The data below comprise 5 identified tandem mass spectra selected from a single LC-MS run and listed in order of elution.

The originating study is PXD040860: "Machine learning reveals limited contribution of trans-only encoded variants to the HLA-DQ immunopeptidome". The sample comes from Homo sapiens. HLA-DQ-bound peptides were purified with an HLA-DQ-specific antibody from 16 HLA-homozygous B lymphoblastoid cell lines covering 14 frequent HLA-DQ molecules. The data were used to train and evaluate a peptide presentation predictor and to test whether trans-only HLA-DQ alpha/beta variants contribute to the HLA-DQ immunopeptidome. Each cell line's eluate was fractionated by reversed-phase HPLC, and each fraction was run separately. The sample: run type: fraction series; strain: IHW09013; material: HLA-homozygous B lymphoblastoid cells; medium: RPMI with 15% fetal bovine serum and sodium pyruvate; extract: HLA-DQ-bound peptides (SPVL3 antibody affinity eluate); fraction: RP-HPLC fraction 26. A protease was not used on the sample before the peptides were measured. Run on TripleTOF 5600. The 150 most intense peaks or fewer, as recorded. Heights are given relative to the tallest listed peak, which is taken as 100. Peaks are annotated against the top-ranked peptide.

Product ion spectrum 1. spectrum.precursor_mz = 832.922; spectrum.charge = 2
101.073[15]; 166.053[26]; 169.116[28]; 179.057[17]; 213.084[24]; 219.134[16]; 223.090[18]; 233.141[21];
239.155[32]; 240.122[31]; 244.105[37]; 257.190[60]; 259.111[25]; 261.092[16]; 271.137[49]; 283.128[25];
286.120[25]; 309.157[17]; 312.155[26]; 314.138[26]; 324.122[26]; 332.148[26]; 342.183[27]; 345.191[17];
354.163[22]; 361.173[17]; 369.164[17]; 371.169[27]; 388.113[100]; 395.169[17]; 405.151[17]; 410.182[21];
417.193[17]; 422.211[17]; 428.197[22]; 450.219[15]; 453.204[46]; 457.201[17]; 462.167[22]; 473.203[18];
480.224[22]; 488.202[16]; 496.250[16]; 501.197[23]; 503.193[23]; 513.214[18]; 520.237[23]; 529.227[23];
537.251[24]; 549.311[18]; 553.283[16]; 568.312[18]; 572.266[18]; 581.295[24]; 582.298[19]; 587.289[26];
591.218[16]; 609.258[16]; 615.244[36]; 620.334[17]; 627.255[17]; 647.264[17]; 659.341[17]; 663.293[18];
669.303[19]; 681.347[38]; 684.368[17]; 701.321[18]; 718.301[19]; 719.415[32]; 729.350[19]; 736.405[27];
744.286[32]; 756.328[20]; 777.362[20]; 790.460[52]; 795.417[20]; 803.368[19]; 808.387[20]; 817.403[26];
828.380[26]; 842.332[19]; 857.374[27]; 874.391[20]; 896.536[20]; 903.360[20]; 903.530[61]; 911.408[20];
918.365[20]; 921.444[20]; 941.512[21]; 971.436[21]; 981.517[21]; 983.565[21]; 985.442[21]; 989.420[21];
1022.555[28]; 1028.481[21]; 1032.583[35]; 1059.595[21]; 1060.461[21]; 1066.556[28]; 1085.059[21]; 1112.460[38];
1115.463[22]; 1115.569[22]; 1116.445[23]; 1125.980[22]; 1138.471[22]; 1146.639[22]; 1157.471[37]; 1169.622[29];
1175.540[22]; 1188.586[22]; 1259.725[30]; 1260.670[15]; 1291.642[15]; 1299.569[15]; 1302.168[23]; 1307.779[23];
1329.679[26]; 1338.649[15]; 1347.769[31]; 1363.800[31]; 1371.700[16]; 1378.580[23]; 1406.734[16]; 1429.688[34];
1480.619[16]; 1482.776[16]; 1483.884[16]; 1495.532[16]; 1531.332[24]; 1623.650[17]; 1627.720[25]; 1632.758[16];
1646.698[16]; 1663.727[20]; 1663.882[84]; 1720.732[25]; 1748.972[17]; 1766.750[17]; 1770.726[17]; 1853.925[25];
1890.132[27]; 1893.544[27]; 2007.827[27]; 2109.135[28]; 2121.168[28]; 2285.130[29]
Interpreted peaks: {"549.311": "y5", "620.334": "y6 +A", "719.415": "y7 +V", "790.460": "y8 +A", "903.530": "y9 +L", "1032.583": "y10 +E", "1146.639": "y11 +N", "1259.725": "y12 +I", "1406.734": "y13 +M[Oxidation]", "388.113": "b3-H2O", "501.197": "b4-H2O", "615.244": "b5-H2O", "744.286": "b6-H2O", "857.374": "b7-H2O", "1028.481": "b9-NH3"}
First choice: EEM[Oxidation]INELAVAMTAVK - 90%
Cleavages seen: 9 of 14

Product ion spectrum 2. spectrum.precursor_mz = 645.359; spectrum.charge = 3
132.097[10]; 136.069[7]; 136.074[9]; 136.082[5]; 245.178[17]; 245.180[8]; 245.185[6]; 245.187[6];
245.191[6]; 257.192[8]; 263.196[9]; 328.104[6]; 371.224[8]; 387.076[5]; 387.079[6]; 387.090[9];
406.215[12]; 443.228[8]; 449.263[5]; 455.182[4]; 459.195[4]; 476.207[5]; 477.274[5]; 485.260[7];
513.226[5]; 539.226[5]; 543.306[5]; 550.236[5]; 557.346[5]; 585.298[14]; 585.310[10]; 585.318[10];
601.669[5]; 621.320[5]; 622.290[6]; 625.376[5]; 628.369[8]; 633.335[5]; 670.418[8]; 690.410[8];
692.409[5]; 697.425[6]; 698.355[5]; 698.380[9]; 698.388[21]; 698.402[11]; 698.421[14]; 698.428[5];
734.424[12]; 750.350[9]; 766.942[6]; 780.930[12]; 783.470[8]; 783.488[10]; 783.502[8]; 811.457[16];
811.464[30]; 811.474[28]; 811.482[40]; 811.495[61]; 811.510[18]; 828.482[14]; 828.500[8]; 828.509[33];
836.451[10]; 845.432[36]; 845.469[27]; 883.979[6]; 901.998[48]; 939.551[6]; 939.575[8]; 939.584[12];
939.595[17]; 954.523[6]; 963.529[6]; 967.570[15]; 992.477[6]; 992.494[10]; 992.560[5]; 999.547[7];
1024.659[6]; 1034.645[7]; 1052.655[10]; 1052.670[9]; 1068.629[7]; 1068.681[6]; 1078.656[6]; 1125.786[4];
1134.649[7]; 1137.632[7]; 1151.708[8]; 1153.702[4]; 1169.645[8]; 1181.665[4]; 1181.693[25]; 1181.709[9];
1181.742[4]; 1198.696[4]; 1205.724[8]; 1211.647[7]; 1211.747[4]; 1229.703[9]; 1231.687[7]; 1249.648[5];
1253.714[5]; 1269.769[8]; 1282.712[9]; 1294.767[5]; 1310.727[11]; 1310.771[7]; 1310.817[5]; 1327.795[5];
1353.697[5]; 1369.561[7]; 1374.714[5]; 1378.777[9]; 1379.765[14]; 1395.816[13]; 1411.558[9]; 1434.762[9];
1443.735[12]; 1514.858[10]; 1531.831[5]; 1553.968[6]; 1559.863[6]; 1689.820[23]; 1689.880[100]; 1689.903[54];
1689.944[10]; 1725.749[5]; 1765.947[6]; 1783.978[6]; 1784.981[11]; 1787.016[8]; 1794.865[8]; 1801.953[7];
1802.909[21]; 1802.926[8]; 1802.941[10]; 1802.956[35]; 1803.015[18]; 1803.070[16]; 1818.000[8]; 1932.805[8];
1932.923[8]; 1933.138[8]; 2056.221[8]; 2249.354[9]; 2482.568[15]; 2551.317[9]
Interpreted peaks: {"132.097": "y1 +I", "245.180": "y2 +L", "585.310": "b5", "698.388": "b6 +L", "811.482": "b7 +L", "939.575": "b8 +K", "1052.655": "b9 +L", "1181.693": "b10 +E", "1310.727": "b11 +E", "780.930": "b13++ +SY", "1689.880": "b14 +E", "845.432": "b14++", "1802.956": "b15 +L", "901.998": "b15++", "1034.645": "b9-H2O", "1379.765": "b12-H2O", "690.410": "b12-H2O++", "836.451": "b14-H2O++", "1784.981": "b15-H2O", "783.488": "a7", "1024.659": "a9", "1153.702": "a10", "371.224": "internal KLE", "136.074": "imm Y"}
First choice: SVQNRLLKLEESYELI - 99%
Cleavages seen: 10 of 15

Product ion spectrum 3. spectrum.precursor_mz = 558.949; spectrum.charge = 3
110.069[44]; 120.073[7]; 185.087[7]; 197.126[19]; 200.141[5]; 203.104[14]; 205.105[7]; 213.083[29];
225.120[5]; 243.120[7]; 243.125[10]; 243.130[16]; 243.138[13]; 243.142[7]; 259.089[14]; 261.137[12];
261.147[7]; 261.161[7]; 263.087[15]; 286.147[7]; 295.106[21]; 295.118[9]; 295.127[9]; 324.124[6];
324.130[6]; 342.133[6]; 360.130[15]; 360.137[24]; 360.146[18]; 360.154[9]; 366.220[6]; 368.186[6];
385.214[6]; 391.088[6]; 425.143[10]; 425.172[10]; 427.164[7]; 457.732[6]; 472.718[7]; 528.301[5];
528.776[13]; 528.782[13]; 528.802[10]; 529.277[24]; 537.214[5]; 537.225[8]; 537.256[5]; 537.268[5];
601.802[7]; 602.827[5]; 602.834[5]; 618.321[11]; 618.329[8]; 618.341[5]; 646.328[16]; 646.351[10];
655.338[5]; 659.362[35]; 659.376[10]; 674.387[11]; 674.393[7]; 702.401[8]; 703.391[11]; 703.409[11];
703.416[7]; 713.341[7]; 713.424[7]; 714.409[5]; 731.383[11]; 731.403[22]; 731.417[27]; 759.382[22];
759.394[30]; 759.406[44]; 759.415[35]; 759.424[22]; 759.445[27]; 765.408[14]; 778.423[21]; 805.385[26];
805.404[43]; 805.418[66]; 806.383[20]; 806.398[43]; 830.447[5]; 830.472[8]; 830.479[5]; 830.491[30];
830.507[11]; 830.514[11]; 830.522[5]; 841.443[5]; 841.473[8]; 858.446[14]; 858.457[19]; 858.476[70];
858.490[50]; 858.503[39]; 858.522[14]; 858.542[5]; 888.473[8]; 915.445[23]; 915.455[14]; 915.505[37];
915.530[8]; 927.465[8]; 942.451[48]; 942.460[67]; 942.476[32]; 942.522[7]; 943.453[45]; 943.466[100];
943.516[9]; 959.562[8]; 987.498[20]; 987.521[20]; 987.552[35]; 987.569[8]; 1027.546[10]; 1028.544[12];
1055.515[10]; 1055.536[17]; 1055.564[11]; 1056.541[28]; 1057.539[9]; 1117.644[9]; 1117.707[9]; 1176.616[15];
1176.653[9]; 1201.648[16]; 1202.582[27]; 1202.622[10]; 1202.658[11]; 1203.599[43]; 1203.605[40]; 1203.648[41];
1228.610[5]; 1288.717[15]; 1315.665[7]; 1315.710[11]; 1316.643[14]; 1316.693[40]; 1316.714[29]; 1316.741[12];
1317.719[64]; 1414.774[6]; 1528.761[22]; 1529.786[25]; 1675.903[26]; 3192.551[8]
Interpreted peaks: {"263.087": "y2 +DE", "360.137": "y3 +P", "286.147": "b2 +ER", "385.214": "b3 +V", "702.401": "b6 +LGF", "805.404": "b7 +C", "942.460": "b8 +H", "1055.536": "b9 +L", "1202.622": "b10 +F", "601.802": "b10++", "1315.710": "b11 +L", "342.133": "y3-H2O", "1528.761": "y13-NH3", "368.186": "b3-NH3", "674.393": "a6", "1027.546": "a9", "110.069": "imm H", "703.416": "b6 isotope", "806.398": "b7 isotope", "943.453": "b8 isotope", "1028.544": "a9 isotope", "1529.786": "y13-NH3 isotope"}
First choice: ERVLGFCHLFLPDE - 90%
Cleavages seen: 9 of 13

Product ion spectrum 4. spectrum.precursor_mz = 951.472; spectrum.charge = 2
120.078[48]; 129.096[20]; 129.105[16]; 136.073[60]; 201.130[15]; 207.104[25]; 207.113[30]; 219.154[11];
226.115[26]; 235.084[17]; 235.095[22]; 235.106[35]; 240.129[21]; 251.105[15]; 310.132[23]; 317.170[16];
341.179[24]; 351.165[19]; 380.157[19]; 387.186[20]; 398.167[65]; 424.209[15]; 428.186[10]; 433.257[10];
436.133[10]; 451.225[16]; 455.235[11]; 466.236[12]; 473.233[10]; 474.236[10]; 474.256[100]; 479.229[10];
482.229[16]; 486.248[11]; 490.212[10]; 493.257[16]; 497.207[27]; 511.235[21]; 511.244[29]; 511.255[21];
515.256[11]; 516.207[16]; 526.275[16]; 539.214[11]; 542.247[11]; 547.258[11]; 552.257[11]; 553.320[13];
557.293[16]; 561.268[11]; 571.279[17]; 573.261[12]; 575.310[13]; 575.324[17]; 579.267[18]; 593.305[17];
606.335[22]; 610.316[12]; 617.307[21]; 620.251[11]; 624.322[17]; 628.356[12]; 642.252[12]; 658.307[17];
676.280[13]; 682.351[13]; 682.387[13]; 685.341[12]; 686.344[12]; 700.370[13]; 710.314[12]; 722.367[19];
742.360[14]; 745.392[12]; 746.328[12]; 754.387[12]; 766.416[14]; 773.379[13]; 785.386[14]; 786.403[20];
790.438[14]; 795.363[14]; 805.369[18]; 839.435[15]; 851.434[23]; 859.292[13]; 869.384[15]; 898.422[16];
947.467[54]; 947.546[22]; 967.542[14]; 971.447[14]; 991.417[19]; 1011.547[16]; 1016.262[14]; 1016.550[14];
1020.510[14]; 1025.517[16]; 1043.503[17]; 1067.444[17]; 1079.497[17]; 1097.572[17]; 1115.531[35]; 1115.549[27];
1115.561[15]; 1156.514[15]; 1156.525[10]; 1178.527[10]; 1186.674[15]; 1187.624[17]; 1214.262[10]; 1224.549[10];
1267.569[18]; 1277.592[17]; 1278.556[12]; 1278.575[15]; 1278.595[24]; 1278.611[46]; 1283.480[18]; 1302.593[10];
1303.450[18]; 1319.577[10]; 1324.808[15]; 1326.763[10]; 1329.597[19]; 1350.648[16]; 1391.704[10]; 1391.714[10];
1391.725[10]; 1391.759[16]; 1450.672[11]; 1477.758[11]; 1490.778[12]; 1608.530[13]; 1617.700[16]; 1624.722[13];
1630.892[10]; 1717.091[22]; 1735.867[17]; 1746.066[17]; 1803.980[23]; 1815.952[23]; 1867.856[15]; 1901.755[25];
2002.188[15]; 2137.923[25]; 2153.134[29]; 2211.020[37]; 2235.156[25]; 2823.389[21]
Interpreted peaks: {"474.256": "y4", "575.324": "y5 +T", "722.367": "y6 +F", "851.434": "y7 +E", "1115.531": "y9 +YT", "1278.595": "y10 +Y", "1391.704": "y11 +L", "235.106": "b2 +SF", "398.167": "b3 +Y", "511.255": "b4 +L", "624.322": "b5 +L", "129.105": "y1-H2O", "557.293": "y5-H2O", "380.157": "b3-H2O", "493.257": "b4-H2O", "606.335": "b5-H2O", "207.113": "a2", "428.186": "internal YYT", "120.078": "imm F", "136.073": "imm Y"}
First choice: SFYLLYYTEFTPTEK - 99%
Cleavages seen: 9 of 14

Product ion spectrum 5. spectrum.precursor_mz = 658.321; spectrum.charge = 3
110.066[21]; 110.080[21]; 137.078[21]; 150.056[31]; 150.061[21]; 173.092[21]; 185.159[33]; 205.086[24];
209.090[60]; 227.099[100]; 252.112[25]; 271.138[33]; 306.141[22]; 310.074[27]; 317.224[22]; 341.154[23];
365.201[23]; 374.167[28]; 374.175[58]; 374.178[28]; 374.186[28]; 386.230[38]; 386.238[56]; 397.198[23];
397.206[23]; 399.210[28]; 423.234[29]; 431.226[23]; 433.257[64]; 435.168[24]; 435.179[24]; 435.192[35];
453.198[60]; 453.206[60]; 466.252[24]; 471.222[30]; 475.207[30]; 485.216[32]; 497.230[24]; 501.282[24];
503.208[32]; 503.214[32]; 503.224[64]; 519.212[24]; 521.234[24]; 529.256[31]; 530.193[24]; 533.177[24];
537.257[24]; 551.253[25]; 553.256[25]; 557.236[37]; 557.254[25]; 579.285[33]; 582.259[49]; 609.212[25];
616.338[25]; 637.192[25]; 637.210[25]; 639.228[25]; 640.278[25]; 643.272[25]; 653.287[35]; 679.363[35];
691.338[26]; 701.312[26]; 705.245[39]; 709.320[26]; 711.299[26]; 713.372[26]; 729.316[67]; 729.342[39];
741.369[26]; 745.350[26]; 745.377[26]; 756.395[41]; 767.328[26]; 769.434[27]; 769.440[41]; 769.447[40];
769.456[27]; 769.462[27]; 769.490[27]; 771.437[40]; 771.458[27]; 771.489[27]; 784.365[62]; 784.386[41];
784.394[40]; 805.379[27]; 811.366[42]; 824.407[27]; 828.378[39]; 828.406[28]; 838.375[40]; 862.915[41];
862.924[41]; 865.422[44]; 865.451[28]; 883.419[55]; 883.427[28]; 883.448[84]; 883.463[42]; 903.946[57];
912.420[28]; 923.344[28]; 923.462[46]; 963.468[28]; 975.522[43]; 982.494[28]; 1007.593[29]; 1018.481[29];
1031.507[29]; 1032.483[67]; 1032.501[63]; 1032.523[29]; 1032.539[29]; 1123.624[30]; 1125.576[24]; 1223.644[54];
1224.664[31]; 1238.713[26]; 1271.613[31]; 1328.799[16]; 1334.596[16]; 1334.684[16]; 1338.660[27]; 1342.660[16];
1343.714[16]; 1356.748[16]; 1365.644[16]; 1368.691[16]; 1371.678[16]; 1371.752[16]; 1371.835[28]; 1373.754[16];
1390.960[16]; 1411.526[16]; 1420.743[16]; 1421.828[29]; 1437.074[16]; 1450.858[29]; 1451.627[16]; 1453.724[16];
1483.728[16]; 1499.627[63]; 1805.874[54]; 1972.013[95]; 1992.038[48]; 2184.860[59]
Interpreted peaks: {"150.056": "y1 +M", "828.406": "y7", "1032.501": "y9 +GF", "227.099": "b2 +EP", "453.198": "b4 +PE", "729.316": "b6 +FE", "862.915": "b15++", "912.420": "b16++ +V", "811.366": "y7-NH3", "865.422": "y15-NH3++", "209.090": "b2-H2O", "306.141": "b3-H2O", "435.192": "b4-H2O", "582.259": "b5-H2O", "711.299": "b6-H2O", "824.407": "b7-H2O", "923.462": "b8-H2O", "1342.660": "b12-H2O", "1805.874": "b16-H2O", "903.946": "b16-NH3++", "701.312": "a6", "374.167": "internal PEF", "471.222": "internal PPEF", "503.214": "internal PEFE"}
First choice: EPPEFEIVGFTNHINVM - 90%
Cleavages seen: 7 of 16